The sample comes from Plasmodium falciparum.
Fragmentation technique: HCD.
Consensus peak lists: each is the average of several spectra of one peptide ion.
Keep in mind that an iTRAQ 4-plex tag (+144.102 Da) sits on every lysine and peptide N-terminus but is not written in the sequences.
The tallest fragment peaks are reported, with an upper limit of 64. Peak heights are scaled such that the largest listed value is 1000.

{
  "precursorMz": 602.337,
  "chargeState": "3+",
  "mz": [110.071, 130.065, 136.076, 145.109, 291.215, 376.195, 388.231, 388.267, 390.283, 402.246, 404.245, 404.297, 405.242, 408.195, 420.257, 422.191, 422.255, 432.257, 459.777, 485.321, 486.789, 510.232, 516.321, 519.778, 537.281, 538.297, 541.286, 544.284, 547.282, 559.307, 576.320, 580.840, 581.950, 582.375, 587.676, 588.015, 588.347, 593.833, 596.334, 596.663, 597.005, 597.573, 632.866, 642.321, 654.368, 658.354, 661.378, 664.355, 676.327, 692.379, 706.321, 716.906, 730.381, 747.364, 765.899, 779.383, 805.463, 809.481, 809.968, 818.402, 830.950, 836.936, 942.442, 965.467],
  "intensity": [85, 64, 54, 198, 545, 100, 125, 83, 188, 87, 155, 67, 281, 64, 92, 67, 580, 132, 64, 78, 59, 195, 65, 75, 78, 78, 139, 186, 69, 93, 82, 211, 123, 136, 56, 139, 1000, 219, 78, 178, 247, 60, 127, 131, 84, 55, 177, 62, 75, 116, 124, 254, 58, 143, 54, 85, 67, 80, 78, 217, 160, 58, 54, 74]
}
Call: NNPALLNDKDMK
Reliability: 99%
Mods: only the fixed ones | Stretches of unproven order: N1-N2, P3-A4, N7-D8
Peak labels: 145.109: tag ion; 291.215: y1; 404.245: y2-H2O; 405.242: y4^2; 422.255: y2; 519.778: y6^2; 537.281: y3; 541.286: b4; 576.320: y7^2; 596.334: prec-H2O^3; 596.663: prec-NH3^3; 597.005: prec-NH3^3 iso1; 632.866: y8^2; 654.368: b5; 692.379: b10^2; 716.906: y10^2; 809.481: y4